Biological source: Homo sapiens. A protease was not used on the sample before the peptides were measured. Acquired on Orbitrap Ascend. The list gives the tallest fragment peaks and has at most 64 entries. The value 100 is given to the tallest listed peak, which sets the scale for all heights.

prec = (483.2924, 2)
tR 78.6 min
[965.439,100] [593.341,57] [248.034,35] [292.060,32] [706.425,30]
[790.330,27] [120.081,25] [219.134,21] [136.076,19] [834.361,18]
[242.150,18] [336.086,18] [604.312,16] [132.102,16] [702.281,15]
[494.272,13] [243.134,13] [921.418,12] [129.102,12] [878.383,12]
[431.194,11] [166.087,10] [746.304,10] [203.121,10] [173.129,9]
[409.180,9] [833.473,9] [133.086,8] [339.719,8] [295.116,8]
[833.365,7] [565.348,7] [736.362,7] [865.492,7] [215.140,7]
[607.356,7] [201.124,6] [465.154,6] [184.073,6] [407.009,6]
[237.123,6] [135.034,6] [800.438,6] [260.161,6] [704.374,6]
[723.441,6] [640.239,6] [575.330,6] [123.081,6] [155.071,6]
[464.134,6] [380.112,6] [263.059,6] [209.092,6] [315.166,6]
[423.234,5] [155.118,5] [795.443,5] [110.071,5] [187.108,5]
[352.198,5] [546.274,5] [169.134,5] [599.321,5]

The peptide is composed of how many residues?
9 residues long.

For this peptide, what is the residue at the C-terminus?
Leucine or isoleucine (L/I)

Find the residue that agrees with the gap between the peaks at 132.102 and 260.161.
Observed difference: 128.059. Matching residue: glutamine (Q). Residue mass: 128.059.

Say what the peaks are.
y1	132.102
y2	260.161
b2	215.140
b3	352.198
b4	423.234
b5	494.272
b6	593.341
b7	706.425
y2-H2O	242.150
y2-NH3	243.134
b6-H2O	575.330
a6	565.348
immonium H	110.071

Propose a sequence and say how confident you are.
1. TLHAAVLQI (99%)